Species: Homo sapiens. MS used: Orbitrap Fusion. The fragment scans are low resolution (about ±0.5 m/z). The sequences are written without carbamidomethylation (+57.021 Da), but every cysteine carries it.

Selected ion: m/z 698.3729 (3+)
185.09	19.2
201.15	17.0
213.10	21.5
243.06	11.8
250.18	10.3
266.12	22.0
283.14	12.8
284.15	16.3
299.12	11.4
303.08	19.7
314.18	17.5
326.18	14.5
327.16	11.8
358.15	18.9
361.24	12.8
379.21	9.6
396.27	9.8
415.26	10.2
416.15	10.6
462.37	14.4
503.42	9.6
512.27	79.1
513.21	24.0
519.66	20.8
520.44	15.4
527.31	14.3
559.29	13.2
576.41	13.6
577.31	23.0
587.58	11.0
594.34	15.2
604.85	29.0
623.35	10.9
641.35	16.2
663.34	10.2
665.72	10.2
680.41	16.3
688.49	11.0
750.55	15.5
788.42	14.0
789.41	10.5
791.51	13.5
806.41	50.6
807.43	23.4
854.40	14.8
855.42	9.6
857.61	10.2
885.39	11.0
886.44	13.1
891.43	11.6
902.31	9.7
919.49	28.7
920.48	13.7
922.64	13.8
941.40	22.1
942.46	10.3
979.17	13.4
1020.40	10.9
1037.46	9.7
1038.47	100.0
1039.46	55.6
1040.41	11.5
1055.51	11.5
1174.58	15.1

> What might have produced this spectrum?
K[Label:13C(6)15N(2)]LETNPDIK[Label:13C(6)15N(2)]PSNVEPMEK[Label:13C(6)15N(2)]
Confidence in the match: 0.99

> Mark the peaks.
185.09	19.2 [n/a]
201.15	17.0 [n/a]
213.10	21.5 [n/a]
243.06	11.8 [n/a]
250.18	10.3 [b2]
266.12	22.0 [y2-H2O]
283.14	12.8 [n/a]
284.15	16.3 [y2]
299.12	11.4 [n/a]
303.08	19.7 [n/a]
314.18	17.5 [n/a]
326.18	14.5 [n/a]
327.16	11.8 [n/a]
358.15	18.9 [n/a]
361.24	12.8 [b3-H2O]
379.21	9.6 [b3]
396.27	9.8 [n/a]
415.26	10.2 [y3]
416.15	10.6 [n/a]
462.37	14.4 [n/a]
503.42	9.6 [n/a]
512.27	79.1 [y4]
513.21	24.0 [y4 isotope]
519.66	20.8 [n/a]
520.44	15.4 [n/a]
527.31	14.3 [n/a]
559.29	13.2 [n/a]
576.41	13.6 [n/a]
577.31	23.0 [b5-NH3 or b10 2+]
587.58	11.0 [n/a]
594.34	15.2 [b5]
604.85	29.0 [n/a]
623.35	10.9 [n/a]
641.35	16.2 [y5]
663.34	10.2 [a6]
665.72	10.2 [n/a]
680.41	16.3 [n/a]
688.49	11.0 [n/a]
750.55	15.5 [y13 2+]
788.42	14.0 [b7-H2O]
789.41	10.5 [n/a]
791.51	13.5 [b14 2+]
806.41	50.6 [b7]
807.43	23.4 [n/a]
854.40	14.8 [y7]
855.42	9.6 [y7 isotope]
857.61	10.2 [n/a]
885.39	11.0 [n/a]
886.44	13.1 [n/a]
891.43	11.6 [n/a]
902.31	9.7 [n/a]
919.49	28.7 [b8]
920.48	13.7 [b8 isotope]
922.64	13.8 [y16 2+]
941.40	22.1 [y8]
942.46	10.3 [y8 isotope]
979.17	13.4 [y17 2+]
1020.40	10.9 [n/a]
1037.46	9.7 [n/a]
1038.47	100.0 [y9]
1039.46	55.6 [y9 isotope]
1040.41	11.5 [n/a]
1055.51	11.5 [b9]
1174.58	15.1 [y10]

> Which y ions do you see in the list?
y2, y3, y4, y5, y7, y8, y9, y10, y13, y16 and y17.

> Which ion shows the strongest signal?
What appears at m/z 1038.47 is y9, namely the last 9 residues (PSNVEPMEK), charge 1+.

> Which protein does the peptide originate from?
Guanine nucleotide-binding protein-like 3 (GNL3, Q9BVP2), residues 91 to 108.

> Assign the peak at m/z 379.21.
What appears at m/z 379.21 is b3, namely the first 3 residues (KLE), charge 1+.